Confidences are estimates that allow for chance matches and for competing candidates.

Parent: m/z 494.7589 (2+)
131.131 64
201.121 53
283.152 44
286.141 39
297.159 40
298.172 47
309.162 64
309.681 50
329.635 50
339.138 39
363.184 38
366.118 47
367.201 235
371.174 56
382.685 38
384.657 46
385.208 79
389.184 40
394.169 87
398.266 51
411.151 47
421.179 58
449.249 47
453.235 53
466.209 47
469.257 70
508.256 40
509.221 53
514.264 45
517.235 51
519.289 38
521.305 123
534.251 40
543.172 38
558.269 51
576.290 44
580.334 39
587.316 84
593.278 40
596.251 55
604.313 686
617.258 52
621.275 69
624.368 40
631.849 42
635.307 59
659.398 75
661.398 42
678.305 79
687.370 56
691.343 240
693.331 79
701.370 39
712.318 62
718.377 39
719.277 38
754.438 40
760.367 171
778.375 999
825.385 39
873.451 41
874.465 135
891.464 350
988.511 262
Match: PISSPLC[Carbamidomethyl]SK (confidence 98%)
Calculated mass: 987.5059 Da
Precursor error: -2.7 ppm
Bond coverage: 5 of 8
Species: Mus musculus
Observed mass: 987.503 Da
Order not fixed by the main ion series: P5-L6, C7-K9
Assignments: 394.169 y3, 604.313 y5, 691.343 y6, 778.375 y7, 891.464 y8, 298.172 b3, 385.208 b4, 760.367 y7-H2O, 873.451 y8-H2O, 367.201 b4-H2O, 988.511 parent, 201.121 int(IS), 371.174 int(PLC[Carbamidomethyl])

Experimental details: Origin (species): Mus musculus. The digestion used trypsin. Fragmentation was carried out by CID, with Q Exactive HF as the instrument.